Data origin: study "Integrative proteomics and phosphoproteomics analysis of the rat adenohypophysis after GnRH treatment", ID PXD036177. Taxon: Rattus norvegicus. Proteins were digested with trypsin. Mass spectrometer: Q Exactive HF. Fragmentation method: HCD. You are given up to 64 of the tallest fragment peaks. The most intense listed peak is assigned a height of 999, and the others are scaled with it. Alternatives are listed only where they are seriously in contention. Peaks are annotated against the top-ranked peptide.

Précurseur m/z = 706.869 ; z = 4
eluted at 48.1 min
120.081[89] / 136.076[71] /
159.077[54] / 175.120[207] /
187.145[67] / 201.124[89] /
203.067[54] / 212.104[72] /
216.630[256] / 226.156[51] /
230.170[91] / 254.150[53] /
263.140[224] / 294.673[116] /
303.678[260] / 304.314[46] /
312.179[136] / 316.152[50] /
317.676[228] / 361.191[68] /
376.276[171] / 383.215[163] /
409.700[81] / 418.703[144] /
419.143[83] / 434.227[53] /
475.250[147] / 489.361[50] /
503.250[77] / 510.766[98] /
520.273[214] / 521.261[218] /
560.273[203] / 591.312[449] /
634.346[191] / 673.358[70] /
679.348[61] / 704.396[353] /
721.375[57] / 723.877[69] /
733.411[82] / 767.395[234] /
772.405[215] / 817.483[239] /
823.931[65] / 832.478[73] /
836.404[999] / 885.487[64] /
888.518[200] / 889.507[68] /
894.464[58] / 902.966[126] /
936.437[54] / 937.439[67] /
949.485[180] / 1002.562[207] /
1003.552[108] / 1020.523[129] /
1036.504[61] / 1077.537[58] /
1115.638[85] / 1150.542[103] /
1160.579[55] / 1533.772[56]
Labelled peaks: y1+ = 175.120, y2+ = 312.179, y3+ = 383.215, y4+ = 520.273, y5+ = 591.312, y6+ = 704.396, y7+ = 817.483, y8+ = 888.518, y9+ = 1002.562, y10+ = 1115.638, y12++ = 673.358, y13++ = 723.877, y14+ = 1533.772, y14++ = 767.395, y15++ = 823.931, y17++ = 902.966, b2+ = 434.227, b3+ = 521.261, b4+ = 634.346, b5+ = 721.375, b6+ = 836.404, b7+ = 949.485, b8+ = 1020.523, b9+ = 1077.537, y17-NH3++ = 894.464, b3-H2O+ = 503.250, b6-CH4SO+ = 772.405, b7-CH4SO+ = 885.487, b10-H2O+ = 1160.579, int. GT = 159.077, int. SI = 201.124, int. SD = 203.067, int. ISD = 316.152, int. STDD = 419.143, tag ion = 230.170
Top candidate: [+229.1629]-GM[+15.9949]SISDLAGTLSTDDLNALIAHAHR
How sure: 99%
Lower-ranked matches: n/a
Elemental formula: C116[13C]4H199N34[15N]O41S; Theoretical neutral mass: 2823.4388 Da; Share of listed intensity explained: 64%; Bonds covered: 22 of 24; From protein: MICOS complex subunit Mic60 (Immt, Q3KR86); Residues: 338-362; Observed mass: 2823.447 Da; Order taken from the database: G1-M2